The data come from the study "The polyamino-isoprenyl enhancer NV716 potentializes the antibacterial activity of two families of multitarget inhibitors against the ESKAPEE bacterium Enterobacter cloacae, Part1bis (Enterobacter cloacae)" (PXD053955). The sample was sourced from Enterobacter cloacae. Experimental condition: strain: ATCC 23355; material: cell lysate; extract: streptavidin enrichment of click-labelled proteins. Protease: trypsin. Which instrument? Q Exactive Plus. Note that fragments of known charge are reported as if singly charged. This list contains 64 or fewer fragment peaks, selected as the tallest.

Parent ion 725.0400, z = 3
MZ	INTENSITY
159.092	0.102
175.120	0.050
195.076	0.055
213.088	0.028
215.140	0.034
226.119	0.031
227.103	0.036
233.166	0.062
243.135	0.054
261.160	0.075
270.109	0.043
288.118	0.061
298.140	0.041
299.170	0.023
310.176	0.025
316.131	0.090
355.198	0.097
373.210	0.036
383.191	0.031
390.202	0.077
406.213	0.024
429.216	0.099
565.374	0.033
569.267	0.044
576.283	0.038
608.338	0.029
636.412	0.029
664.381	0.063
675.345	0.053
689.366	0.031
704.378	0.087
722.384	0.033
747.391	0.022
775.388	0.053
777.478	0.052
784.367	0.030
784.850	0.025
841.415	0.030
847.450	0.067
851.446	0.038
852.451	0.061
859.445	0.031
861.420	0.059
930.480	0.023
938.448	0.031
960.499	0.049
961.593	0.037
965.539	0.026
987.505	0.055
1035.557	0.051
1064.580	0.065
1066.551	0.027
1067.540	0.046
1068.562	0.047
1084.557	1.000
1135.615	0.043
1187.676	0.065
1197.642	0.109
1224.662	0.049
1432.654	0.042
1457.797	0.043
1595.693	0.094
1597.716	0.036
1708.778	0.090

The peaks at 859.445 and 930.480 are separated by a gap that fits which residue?
Gap of 71.035 observed, consistent with residue mass 71.037 for alanine (A).

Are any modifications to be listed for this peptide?
The answer is no.

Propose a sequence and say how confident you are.
- ETGIWELFIPGAHNGQLYK: 99%

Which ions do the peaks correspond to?
159.092 imm. W
213.088 b2-H2O+
215.140 EL-CO internal
226.119 PGA internal
233.166 LF-CO internal
243.135 EL internal
261.160 LF internal
270.109 b3-H2O+
288.118 b3+
299.170 GQL internal
310.176 y2+
316.131 WE internal
383.191 b4-H2O+
390.202 ELF internal
429.216 IWE internal
569.267 b5-H2O+
576.283 WELF internal
608.338 y5+
722.384 y6+
859.445 y7+
930.480 y8+
987.505 y9+
1067.540 y10-NH3+
1084.557 y10+
1197.642 y11+
1457.797 y13+

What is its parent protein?
1,4-alpha-glucan branching enzyme (glgB_1, A0A377LTL4), residues 50 to 68; the same sequence is also encoded elsewhere (other genes: 1).

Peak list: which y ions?
y2, y5, y6, y7, y8, y9, y10, y11 and y13.